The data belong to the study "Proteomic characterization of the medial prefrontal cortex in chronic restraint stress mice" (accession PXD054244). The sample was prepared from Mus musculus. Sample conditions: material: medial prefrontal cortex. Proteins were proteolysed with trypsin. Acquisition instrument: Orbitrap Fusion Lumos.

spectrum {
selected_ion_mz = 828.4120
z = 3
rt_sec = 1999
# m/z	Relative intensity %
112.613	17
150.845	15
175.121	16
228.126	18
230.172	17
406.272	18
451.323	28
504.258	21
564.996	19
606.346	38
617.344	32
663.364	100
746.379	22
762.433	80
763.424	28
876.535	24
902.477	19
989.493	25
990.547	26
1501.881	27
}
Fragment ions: {"y1": 175.12, "a1": 406.27, "y5": 504.26, "b3": 606.35, "y6": 617.34, "b4": 663.36, "y7": 746.38, "b5": 762.43, "y9": 902.48, "y10": 989.49}
Suggested sequence: (tmtpro)-ETAGVLSNDTSDSGVELQGGSR, 0.90
Modified residues: a TMTpro tag on the N-terminus
Chemical formula: C94[13C]7H168N28[15N]2O42
Calculated mass: 2482.2108 Da
Protein's organism: Mus musculus
Measured neutral mass: 2482.214 Da
Order taken from the database: E1-A3, L6-D12, G14-V15, Q18-S21